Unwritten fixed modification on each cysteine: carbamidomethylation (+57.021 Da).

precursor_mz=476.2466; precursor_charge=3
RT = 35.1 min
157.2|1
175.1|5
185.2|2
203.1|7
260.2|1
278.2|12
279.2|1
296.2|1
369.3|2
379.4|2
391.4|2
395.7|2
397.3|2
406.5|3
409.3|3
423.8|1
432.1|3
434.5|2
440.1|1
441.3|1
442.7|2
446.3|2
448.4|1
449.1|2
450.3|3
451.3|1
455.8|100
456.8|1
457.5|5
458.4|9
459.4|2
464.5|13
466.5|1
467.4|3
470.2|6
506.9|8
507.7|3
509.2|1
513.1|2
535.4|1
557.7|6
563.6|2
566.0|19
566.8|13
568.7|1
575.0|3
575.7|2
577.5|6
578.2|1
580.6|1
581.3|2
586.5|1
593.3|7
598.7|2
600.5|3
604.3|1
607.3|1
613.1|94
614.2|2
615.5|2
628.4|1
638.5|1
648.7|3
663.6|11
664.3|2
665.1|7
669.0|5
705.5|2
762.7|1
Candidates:
* NSFVEASM(+15.99)SVVLK 45%
Peak labels:
- 458.4: y(4)
- 459.4: y(4) iso1
- 613.1: y(11)^2

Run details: Biological source: Homo sapiens. Sample conditions: extract: FLAG immunoprecipitate. The protease here was trypsin. The spectra were recorded on LTQ Orbitrap XL. Fragments were measured at unit resolution, so match them within 0.5 m/z.